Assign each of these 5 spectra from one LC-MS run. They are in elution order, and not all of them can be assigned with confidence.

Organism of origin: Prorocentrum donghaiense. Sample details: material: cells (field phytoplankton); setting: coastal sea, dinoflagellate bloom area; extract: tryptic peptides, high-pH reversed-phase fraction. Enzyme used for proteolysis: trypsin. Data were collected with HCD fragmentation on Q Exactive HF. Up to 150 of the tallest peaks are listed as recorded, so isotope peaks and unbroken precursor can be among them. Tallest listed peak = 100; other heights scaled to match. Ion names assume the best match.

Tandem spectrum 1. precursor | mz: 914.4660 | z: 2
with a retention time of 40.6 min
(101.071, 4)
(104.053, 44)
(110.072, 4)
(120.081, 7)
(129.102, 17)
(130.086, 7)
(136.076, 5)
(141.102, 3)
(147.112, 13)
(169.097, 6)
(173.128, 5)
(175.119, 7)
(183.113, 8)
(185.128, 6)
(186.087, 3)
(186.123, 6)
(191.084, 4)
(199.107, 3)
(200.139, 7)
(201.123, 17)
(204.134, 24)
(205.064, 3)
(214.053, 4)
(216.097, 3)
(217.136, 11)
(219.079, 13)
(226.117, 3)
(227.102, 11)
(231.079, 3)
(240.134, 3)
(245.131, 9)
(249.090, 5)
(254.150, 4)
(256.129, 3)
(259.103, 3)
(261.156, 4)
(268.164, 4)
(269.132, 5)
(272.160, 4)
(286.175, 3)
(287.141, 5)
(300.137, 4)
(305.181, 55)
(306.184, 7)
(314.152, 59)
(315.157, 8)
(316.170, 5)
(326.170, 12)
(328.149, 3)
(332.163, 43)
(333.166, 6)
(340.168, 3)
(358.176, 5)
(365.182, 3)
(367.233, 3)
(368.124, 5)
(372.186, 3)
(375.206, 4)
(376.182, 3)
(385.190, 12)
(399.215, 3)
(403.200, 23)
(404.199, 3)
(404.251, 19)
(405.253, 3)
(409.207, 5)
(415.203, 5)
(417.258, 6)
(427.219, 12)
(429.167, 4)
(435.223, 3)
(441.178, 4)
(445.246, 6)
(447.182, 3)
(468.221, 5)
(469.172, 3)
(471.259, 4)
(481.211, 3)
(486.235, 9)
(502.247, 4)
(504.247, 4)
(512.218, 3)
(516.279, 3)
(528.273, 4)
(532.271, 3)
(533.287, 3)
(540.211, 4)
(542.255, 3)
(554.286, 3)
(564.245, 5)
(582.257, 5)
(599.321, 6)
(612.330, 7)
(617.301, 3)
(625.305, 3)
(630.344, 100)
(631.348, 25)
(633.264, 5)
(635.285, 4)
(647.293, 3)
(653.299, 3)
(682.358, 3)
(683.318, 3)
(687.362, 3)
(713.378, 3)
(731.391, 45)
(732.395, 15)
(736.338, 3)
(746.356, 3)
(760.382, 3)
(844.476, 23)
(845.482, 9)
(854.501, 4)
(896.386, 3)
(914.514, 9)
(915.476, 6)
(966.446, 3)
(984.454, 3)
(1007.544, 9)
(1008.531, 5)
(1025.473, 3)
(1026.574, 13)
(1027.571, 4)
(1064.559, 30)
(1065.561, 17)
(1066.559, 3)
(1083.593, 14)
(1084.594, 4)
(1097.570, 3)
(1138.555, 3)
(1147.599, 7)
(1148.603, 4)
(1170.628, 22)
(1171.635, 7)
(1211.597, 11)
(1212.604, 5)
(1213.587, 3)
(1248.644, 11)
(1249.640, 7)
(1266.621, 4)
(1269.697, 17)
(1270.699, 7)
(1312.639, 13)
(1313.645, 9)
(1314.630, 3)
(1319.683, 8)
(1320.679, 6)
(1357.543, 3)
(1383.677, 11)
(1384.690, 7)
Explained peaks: {"147.112": "y1 +K", "204.134": "y2 +G", "305.181": "y3 +T", "404.251": "y4 +V", "533.287": "y5 +E", "630.344": "y6 +P", "731.391": "y7 +T", "844.476": "y8 +I", "1007.544": "y9 +Y", "1064.559": "y10 +G", "1211.597": "y11 +M[Oxidation]", "1312.639": "y12 +T", "1383.677": "y13 +A", "201.123": "b2 +IS", "332.163": "b3 +M", "445.246": "b4 +L", "516.279": "b5 +A", "984.454": "b9", "129.102": "y1-H2O", "130.086": "y1-NH3", "186.123": "y2-H2O", "612.330": "y6-H2O", "713.378": "y7-H2O", "1147.599": "y11-CH4SO", "1248.644": "y12-CH4SO", "1319.683": "y13-CH4SO", "183.113": "b2-H2O", "314.152": "b3-H2O", "599.321": "b6-H2O", "746.356": "b7-H2O", "966.446": "b9-H2O", "173.128": "a2", "185.128": "internal LA", "191.084": "internal SM-CO", "199.107": "internal TP", "205.064": "internal M[Oxidation]G", "217.136": "internal ML-CO", "219.079": "internal SM", "227.102": "internal PE", "231.079": "internal TM[Oxidation]-H2O", "245.131": "internal ML", "249.090": "internal TM[Oxidation]", "268.164": "internal LAT-H2O", "286.175": "internal LAT", "316.170": "internal MLA", "326.170": "internal PEV", "328.149": "internal TPE", "368.124": "internal M[Oxidation]GY", "403.200": "internal SMLA", "427.219": "internal TPEV", "435.223": "internal GYIT", "469.172": "internal TM[Oxidation]GY", "481.211": "internal M[Oxidation]GYI", "104.053": "imm(M)", "136.076": "imm(Y)", "306.184": "y3 isotope", "315.157": "b3-H2O isotope", "333.166": "b3 isotope", "404.199": "internal SMLA isotope", "405.253": "y4 isotope", "631.348": "y6 isotope", "732.395": "y7 isotope", "845.482": "y8 isotope", "1065.561": "y10 isotope", "1066.559": "y10 2nd isotope", "1148.603": "y11-CH4SO isotope", "1212.604": "y11 isotope", "1249.640": "y12-CH4SO isotope", "1313.645": "y12 isotope", "1320.679": "y13-CH4SO isotope", "1384.690": "y13 isotope"}
First choice: ISMLATM[Oxidation]GYITPEVTGK
Probability: 75%
Neutral mass: 1826.917 Da

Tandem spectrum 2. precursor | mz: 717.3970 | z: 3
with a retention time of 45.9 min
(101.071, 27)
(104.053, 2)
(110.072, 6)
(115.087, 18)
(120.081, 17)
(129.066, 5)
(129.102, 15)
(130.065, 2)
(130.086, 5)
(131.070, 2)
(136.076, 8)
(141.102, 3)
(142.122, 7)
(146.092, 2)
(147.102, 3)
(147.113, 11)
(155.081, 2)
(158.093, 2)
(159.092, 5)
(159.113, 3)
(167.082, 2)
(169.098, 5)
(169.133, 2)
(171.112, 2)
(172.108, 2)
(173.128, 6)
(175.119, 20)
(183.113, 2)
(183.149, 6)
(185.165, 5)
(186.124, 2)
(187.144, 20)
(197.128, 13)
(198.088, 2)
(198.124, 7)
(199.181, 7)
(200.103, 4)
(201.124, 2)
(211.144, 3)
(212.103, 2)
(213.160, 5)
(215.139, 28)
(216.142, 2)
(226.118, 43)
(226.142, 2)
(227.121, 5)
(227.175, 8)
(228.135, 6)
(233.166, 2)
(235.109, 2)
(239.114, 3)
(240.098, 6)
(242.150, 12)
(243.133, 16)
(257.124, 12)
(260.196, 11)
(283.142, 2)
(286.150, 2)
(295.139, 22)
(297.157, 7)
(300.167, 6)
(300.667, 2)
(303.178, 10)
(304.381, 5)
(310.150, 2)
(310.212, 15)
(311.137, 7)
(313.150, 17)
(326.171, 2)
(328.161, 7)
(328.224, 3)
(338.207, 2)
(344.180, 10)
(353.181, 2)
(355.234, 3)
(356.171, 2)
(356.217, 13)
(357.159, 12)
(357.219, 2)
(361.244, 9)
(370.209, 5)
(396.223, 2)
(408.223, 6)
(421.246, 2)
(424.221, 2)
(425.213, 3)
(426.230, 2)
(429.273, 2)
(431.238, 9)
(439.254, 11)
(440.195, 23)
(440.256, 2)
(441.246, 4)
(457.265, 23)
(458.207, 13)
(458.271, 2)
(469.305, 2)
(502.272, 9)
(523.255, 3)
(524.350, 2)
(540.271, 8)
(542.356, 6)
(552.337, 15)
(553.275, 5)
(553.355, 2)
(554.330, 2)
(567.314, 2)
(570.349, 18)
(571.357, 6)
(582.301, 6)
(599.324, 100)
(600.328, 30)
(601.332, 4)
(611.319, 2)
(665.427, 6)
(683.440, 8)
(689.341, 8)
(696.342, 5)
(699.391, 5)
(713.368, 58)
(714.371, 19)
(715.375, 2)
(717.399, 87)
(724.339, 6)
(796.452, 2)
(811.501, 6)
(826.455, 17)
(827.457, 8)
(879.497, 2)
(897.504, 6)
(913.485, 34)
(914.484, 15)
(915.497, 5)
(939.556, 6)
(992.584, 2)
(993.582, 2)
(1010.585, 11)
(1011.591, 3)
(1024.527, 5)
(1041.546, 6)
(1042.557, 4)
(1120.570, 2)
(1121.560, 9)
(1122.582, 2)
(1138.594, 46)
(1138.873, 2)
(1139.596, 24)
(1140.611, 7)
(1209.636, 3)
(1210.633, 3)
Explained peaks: {"175.119": "y1 +R", "303.178": "y2 +Q", "431.238": "y3 +Q", "502.272": "y4 +A", "599.324": "y5 +P", "300.167": "y5++", "713.368": "y6 +N", "826.455": "y7 +L", "913.485": "y8 +S", "1041.546": "y9 +Q", "1138.594": "y10 +P", "1209.636": "y11 +A", "215.139": "b2 +LT", "328.224": "b3 +L", "457.265": "b4 +E", "570.349": "b5 +L", "683.440": "b6 +L", "811.501": "b7 +Q", "939.556": "b8 +Q", "1010.585": "b9 +A", "158.093": "y1-NH3", "286.150": "y2-NH3", "582.301": "y5-NH3", "696.342": "y6-NH3", "1024.527": "y9-NH3", "1120.570": "y10-H2O", "1121.560": "y10-NH3", "197.128": "b2-H2O", "310.212": "b3-H2O", "439.254": "b4-H2O", "552.337": "b5-H2O", "665.427": "b6-H2O", "992.584": "b9-H2O", "187.144": "a2", "429.273": "a4", "542.356": "a5", "141.102": "internal AP-CO", "169.098": "internal AP", "172.108": "internal QA-CO", "173.128": "internal SL-CO", "183.113": "internal SL-H2O", "198.124": "internal PQ-CO", "199.181": "internal LL-CO", "200.103": "internal QA", "201.124": "internal SL", "212.103": "internal NP", "226.118": "internal PQ", "227.175": "internal LL", "228.135": "internal LN", "242.150": "internal LQ", "243.133": "internal LE", "257.124": "internal QQ", "283.142": "internal NPA", "295.139": "internal PQS-H2O", "297.157": "internal QAP", "313.150": "internal PQS", "326.171": "internal TLE-H2O", "328.161": "internal QQA", "338.207": "internal LEL-H2O", "344.180": "internal TLE", "355.234": "internal LLQ", "356.217": "internal LEL", "370.209": "internal LQQ", "396.223": "internal LNPA", "425.213": "internal QQAP", "441.246": "internal LQQA", "469.305": "internal LELL", "101.071": "imm(Q)", "216.142": "b2 isotope", "227.121": "internal PQ isotope", "300.667": "y5++ isotope", "357.219": "internal LEL isotope", "440.256": "b4-H2O isotope", "458.271": "b4 isotope", "571.357": "b5 isotope", "600.328": "y5 isotope", "601.332": "y5 2nd isotope", "714.371": "y6 isotope", "715.375": "y6 2nd isotope", "827.457": "y7 isotope", "914.484": "y8 isotope", "993.582": "b9-H2O isotope", "1011.591": "b9 isotope", "1042.557": "y9 isotope", "1139.596": "y10 isotope", "1210.633": "y11 isotope"}
First choice: LTLELLQQAPQSLNPAQQR via the M+2 peak
Probability: 99%
Calculated mass: 2147.1699 Da | Matched intensity: 70% | Bond coverage: 17 of 18 | Neutral mass: 2149.169 Da (M+2 peak)

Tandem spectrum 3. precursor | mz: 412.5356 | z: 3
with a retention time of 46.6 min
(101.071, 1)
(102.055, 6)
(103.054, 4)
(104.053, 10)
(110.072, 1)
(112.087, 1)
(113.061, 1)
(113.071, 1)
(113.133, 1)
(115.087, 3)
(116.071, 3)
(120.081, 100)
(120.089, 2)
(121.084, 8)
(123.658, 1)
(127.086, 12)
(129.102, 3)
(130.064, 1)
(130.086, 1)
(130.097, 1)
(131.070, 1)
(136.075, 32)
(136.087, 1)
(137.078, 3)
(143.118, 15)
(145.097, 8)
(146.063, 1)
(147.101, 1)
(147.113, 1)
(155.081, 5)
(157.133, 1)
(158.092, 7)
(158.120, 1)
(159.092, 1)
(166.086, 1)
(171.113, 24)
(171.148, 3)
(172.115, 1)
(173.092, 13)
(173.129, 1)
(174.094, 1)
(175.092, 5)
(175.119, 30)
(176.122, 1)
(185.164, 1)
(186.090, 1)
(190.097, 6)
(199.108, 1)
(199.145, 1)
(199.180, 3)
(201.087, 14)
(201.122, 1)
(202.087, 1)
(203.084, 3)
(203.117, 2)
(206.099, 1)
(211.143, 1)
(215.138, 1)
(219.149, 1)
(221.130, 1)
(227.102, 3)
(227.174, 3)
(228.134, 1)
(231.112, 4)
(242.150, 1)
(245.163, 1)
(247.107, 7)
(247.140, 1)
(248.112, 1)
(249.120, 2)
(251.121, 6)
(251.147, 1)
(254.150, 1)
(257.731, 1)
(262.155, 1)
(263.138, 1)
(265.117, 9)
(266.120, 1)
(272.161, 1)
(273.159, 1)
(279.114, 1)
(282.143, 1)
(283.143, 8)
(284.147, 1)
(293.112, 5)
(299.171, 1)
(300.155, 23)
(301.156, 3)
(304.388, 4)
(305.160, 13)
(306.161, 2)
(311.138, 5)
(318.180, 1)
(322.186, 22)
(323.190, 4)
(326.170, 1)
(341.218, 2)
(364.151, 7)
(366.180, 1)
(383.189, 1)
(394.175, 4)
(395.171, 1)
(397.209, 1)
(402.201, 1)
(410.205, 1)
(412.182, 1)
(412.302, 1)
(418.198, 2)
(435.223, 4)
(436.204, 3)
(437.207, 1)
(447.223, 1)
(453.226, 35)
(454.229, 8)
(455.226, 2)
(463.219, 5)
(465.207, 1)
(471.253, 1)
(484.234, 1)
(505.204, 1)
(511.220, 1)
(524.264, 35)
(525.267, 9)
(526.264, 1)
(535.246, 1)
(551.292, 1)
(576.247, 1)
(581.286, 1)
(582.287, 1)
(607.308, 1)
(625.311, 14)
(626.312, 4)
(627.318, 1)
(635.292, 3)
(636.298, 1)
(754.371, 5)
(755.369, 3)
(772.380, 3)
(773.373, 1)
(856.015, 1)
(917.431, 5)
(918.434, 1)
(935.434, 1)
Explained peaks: {"175.119": "y1 +R", "322.186": "y2 +F", "453.226": "y3 +M", "524.264": "y4 +A", "625.311": "y5 +T", "772.380": "y6 +F", "935.434": "y7 +Y", "171.113": "b2 +VA", "300.155": "b3 +E", "463.219": "b4 +Y", "158.092": "y1-NH3", "305.160": "y2-NH3", "436.204": "y3-NH3", "754.371": "y6-H2O", "917.431": "y7-H2O", "282.143": "b3-H2O", "143.118": "a2", "272.161": "a3", "435.223": "a4", "145.097": "internal TA-CO", "155.081": "internal TA-H2O", "173.092": "internal TA", "175.092": "internal AM-CO", "201.087": "internal AE", "203.084": "internal AM", "251.121": "internal MF-CO", "265.117": "internal EY-CO", "279.114": "internal MF", "283.143": "internal YF-CO", "293.112": "internal EY", "311.138": "internal YF", "364.151": "internal AEY", "394.175": "internal YFT-H2O", "412.182": "internal YFT", "511.220": "internal AEYF", "102.055": "imm(E)", "104.053": "imm(M)", "112.087": "imm(R-NH3)", "120.081": "imm(F)", "136.075": "imm(Y)", "121.084": "imm(F) isotope", "137.078": "imm(Y) isotope", "172.115": "b2 isotope", "174.094": "internal TA isotope", "176.122": "y1 isotope", "202.087": "internal AE isotope", "266.120": "internal EY-CO isotope", "284.147": "internal YF-CO isotope", "301.156": "b3 isotope", "306.161": "y2-NH3 isotope", "323.190": "y2 isotope", "437.207": "y3-NH3 isotope", "454.229": "y3 isotope", "525.267": "y4 isotope", "626.312": "y5 isotope", "627.318": "y5 2nd isotope", "755.369": "y6-H2O isotope", "918.434": "y7-H2O isotope"}
First choice: VAEYFTAMFR via the M+1 peak
Probability: 99%
Calculated mass: 1233.5852 Da | Matched intensity: 80% | Bond coverage: 8 of 9 | Neutral mass: 1234.585 Da (M+1 peak)

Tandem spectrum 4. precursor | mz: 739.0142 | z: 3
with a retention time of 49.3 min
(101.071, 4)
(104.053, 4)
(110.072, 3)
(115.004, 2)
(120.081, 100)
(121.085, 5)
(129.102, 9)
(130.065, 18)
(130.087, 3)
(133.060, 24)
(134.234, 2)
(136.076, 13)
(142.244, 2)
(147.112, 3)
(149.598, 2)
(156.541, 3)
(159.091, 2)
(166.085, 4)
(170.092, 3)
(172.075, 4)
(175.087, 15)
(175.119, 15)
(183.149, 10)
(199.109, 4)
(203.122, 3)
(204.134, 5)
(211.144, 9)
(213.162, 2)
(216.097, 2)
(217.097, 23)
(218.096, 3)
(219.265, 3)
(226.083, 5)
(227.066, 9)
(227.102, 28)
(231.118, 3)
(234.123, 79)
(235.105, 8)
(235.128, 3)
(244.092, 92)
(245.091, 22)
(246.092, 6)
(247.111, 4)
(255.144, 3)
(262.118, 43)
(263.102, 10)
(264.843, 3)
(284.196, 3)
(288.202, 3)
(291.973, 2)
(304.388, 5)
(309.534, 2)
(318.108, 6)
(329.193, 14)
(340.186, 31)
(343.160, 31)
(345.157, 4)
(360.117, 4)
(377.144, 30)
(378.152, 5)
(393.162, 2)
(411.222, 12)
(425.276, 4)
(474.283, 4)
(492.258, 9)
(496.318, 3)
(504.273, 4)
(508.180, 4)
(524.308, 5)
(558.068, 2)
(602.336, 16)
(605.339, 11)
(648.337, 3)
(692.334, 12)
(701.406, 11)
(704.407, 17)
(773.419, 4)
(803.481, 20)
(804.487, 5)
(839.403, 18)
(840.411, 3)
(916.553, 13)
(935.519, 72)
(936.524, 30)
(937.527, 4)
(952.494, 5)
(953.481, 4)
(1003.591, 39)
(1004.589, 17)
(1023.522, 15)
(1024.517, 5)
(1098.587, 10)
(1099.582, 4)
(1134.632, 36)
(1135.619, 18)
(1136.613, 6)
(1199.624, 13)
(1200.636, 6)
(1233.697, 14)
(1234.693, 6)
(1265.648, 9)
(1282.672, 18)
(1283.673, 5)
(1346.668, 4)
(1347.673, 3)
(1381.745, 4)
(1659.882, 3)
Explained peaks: {"175.119": "y1 +R", "288.202": "y2 +L", "474.283": "y3 +W", "602.336": "y4 +Q", "701.406": "y5 +V", "935.519": "y7 +PH", "1098.587": "y8 +Y", "1199.624": "y9 +T", "1346.668": "y10 +M[Oxidation]", "262.118": "b2 +NF", "377.144": "b3 +D", "411.222": "y6-NH3++", "1282.672": "y10-CH4SO", "245.091": "b2-NH3", "360.117": "b3-NH3", "234.123": "a2", "345.157": "internal NMV", "378.152": "internal MVM[Oxidation]", "101.071": "imm(Q)", "104.053": "imm(M)", "110.072": "imm(H)", "120.081": "imm(F)", "136.076": "imm(Y)", "159.091": "imm(W)", "121.085": "imm(F) isotope", "235.128": "a2 isotope", "936.524": "y7 isotope", "937.527": "y7 2nd isotope", "1099.582": "y8 isotope", "1200.636": "y9 isotope", "1283.673": "y10-CH4SO isotope", "1347.673": "y10 isotope"}
First choice: NFDFNMVM[Oxidation]TYPHVQWLR via the M+1 peak
Probability: 85%
Close rivals: NFDFNM[Oxidation]VMTYPHVQWLR via the M+1 peak 10%
The fragments leave the site open.
Calculated mass: 2213.0187 Da | Matched intensity: 42% | Bond coverage: 11 of 16 | Neutral mass: 2214.021 Da (M+1 peak)

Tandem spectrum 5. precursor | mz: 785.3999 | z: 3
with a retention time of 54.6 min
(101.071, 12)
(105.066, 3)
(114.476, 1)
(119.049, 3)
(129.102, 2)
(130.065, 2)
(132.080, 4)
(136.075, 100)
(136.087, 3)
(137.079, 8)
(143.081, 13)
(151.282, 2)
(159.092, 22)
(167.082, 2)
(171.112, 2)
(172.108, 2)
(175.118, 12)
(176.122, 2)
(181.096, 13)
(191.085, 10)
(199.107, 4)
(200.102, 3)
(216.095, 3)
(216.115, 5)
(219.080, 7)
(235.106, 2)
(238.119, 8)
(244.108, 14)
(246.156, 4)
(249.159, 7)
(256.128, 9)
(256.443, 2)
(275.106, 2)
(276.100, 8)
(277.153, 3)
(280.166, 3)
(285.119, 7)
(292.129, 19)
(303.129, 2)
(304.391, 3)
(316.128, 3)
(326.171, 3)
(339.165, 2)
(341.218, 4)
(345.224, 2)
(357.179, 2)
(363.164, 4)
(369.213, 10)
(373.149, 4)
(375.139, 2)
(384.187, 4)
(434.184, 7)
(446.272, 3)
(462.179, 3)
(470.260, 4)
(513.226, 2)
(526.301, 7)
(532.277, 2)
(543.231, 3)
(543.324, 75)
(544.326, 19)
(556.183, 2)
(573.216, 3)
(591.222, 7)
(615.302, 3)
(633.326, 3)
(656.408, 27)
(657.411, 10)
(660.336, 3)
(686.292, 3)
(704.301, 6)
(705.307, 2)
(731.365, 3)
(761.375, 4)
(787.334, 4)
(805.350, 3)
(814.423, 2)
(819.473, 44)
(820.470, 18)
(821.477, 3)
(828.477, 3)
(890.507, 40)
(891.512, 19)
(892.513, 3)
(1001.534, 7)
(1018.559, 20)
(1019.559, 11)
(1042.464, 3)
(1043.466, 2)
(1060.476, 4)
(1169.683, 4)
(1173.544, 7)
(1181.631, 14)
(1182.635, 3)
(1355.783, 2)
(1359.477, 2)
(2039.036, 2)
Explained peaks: no ion series assigned
First choice: unidentified
Neutral mass: 2353.178 Da